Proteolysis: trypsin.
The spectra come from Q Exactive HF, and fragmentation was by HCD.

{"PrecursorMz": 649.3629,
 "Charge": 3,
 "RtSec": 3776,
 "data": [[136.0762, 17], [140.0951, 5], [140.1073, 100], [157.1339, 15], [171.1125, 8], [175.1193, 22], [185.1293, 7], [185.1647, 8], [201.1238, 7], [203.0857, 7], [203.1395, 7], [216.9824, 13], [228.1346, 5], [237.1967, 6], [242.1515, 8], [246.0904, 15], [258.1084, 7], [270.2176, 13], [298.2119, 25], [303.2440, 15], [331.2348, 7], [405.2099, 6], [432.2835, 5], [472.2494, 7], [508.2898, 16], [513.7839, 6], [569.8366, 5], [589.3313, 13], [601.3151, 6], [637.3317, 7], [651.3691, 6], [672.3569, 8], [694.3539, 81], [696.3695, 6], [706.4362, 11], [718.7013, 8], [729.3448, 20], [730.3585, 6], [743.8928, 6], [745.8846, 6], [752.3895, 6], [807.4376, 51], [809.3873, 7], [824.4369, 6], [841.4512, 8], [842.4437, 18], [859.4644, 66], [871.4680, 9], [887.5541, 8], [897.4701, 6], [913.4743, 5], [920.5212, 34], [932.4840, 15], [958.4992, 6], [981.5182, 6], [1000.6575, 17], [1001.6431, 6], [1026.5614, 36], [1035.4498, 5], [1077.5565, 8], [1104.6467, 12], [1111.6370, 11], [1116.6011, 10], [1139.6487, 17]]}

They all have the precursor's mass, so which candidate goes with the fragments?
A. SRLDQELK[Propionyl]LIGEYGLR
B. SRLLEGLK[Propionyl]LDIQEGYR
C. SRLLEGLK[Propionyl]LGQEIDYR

Candidate A. Matching the b and y ions to the spectrum gives 12 for A, 1 for B and 1 for C.

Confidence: very likely
Peak assignments:
y1+: 175.1193
y4+: 508.2898
y5+: 637.3317
y6+: 694.3539
y7+: 807.4376
y8+: 920.5212
y9+: 1104.6467
b4+: 472.2494
b7+: 842.4437
b8+: 1026.5614
b8++: 513.7839
b9+: 1139.6487
immonium Y: 136.0762